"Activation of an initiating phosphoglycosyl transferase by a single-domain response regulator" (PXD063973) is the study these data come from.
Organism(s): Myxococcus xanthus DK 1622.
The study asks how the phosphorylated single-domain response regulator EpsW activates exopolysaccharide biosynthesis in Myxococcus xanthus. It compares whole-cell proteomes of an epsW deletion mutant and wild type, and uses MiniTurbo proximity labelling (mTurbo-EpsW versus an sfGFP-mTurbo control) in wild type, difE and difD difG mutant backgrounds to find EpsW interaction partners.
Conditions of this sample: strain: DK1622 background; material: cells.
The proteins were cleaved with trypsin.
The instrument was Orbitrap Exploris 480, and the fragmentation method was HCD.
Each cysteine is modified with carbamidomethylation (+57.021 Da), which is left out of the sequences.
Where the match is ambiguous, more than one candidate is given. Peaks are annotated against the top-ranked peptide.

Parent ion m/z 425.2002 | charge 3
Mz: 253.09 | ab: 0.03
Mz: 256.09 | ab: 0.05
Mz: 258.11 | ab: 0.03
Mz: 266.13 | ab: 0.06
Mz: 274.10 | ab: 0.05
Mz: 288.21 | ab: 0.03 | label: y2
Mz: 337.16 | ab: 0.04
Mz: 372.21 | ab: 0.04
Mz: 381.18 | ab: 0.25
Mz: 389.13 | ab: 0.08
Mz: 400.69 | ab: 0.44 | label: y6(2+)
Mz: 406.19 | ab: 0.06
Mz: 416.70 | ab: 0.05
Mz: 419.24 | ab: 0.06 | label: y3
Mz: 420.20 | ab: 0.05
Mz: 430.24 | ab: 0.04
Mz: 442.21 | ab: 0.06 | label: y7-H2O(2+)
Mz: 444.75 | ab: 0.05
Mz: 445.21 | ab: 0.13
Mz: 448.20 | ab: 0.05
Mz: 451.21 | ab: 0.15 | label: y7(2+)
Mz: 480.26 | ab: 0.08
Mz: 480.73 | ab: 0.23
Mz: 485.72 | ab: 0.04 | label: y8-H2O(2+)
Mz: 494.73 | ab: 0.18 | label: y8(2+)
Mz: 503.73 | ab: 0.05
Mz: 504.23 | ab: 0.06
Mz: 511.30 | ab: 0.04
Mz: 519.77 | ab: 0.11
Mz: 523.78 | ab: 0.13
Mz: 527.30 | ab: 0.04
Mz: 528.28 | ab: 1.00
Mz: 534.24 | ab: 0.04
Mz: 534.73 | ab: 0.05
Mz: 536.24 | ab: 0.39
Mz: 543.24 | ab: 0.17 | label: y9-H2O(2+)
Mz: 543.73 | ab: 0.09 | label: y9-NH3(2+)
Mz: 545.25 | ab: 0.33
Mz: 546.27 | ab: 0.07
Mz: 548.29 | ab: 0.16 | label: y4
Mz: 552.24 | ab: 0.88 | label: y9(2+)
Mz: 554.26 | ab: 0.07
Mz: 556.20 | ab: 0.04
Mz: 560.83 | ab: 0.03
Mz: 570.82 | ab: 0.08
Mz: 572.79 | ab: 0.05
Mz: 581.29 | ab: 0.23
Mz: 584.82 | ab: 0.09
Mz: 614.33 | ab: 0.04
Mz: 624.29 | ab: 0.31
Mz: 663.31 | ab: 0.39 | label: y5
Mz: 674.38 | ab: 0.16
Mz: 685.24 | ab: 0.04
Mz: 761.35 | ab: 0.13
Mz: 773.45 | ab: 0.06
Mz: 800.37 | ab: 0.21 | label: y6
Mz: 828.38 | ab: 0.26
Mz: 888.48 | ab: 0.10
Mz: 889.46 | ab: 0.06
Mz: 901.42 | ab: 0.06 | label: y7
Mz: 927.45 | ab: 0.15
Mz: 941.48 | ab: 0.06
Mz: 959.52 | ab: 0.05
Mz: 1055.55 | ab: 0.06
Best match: GIDSTHDEMLR [confident]
Modifications: none
Molecular formula: C51H84N16O20S
Monoisotopic mass: 1272.5769 Da
Precursor mass error: +1.5 ppm
Explained intensity: 34%
Bond coverage: 8 of 10
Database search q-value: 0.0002
Order taken from the database: G1-I2, L10-R11